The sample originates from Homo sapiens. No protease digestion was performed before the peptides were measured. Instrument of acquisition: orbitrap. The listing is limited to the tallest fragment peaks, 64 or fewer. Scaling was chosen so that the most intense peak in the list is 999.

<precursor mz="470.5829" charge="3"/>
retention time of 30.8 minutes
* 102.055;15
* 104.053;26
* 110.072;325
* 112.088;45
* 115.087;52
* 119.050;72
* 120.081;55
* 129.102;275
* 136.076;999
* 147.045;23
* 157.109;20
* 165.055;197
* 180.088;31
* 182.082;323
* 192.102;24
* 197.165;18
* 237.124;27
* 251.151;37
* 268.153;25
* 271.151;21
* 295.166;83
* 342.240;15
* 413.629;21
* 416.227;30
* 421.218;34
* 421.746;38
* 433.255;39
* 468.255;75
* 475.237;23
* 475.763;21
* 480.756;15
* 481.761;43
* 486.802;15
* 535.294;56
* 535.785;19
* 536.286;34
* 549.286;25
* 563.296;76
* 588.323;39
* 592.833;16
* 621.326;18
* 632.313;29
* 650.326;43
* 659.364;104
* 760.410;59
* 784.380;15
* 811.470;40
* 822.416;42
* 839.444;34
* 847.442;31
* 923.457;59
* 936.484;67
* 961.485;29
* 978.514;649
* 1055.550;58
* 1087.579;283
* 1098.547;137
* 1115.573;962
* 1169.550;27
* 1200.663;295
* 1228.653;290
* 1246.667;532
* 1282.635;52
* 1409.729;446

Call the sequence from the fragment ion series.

The neutral mass is 1408.727 Da for the 3+ precursor at m/z 470.5829.

y fragments, read from the C-terminus, starting with one water and one proton (19.018):
y1 182.082: +163.064 = Y
y2 295.166: +113.084 = L/I
y4 588.323: +293.157 = a gap that fits H + R (order open)
y5 659.364: +71.041 = A
y6 760.410: +101.046 = T
y7 847.442: +87.032 = S
y? 1246.667: +399.225 = residues left unassigned
Mass difference, last y ion to MH+: 163.07 = Y

In the b series, reading runs from the N-terminus and begins at a proton (1.007):
b? 421.218: +420.211 = residues left unassigned
b? 563.296: +142.078 = tentatively A + A
b? 650.326: +87.030 = S
b? 822.416: +172.090 = a gap that fits A + T (order open)
b? 978.514: +156.098 = R
b? 1115.573: +137.059 = H
b? 1228.653: +113.080 = L/I
How far from the last b ion to MH+ minus water? 163.07 = Y

Joining the ladders at b 421.218 and y 1246.667: 257.14 = a gap that fits E + K, or R + T (order open)

These singly charged ions give only part of the sequence: Y[gap 257.14][gap 142.078]STARHLY. Read L as L or I.

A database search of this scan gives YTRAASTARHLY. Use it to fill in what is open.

TR accounts for the 257.14 gap (calc. 257.149).
AA accounts for the 142.078 gap (calc. 142.074).
Peptide mass: 1408.721 Da (calculated).

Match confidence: 99%
Ions assigned:
ion	m/z
immonium Y	136.076
b10	1115.573
b9	978.514
y11	1246.667
prec	1409.729
immonium H	110.072
y1	182.082
a11	1200.663
b11	1228.653
a10	1087.579
b10-NH3	1098.547
y5	659.364
y2	295.166
b5	563.296
y6	760.410
immonium R-NH3	112.088
b6	650.326
b8	822.416
y4	588.323
HL internal	251.151
b3	421.218
y7	847.442
y11+++	416.227
b9-NH3	961.485
b6-H2O	632.313
a2	237.124
b10-H2O++	549.286
b9-H2O++	480.756